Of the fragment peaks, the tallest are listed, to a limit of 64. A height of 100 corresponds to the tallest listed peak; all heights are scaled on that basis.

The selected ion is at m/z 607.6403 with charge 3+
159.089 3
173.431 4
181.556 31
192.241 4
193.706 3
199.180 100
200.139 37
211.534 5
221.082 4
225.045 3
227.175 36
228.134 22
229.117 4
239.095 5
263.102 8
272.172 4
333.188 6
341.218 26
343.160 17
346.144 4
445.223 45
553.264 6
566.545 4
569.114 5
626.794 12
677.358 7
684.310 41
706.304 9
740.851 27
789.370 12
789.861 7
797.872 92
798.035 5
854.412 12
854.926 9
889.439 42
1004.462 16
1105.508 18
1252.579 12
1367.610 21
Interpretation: LINIDFTDPDESKWK
Assignment confidence: 0.99
Modifications: none | Formula: C83H125N19O27 | Calculated monoisotopic mass: 1819.8992 Da | Mass error: -0.1 ppm | Source protein: Prolyl endopeptidase (Prep, Q9QUR6) | Organism: Mus musculus | Residues whose order the peaks leave open: P9-D10, E11-K13, W14-K15
Assigned peaks: 159.089 = imm(W), 199.180 = a2, 200.139 = IN-CO internal, 227.175 = b2, 228.134 = IN internal, 229.117 = ID internal, 263.102 = DF internal, 333.188 = y2, 341.218 = b3, 343.160 = NID internal, 445.223 = y7^2, 553.264 = y9^2, 626.794 = y10^2, 677.358 = y5, 684.310 = y11^2, 740.851 = y12^2, 797.872 = y13^2, 854.412 = y14^2, 889.439 = y7, 1004.462 = y8, 1105.508 = y9, 1252.579 = y10, 1367.610 = y11

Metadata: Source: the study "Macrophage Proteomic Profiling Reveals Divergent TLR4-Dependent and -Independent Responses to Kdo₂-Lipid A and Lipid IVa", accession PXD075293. Organism(s): Mus musculus. Experimental condition: strain: immortalized bone-marrow-derived macrophages (iBMDM); material: cells; genotype: AOAH knockout; treatment: Pam3CSK4 priming then transfected Kdo2-lipid A (double stimulation); time: 6 h priming then 24 h transfection. Peptides were produced with trypsin as the protease. Instrument: LTQ Orbitrap Elite (fragmentation by HCD).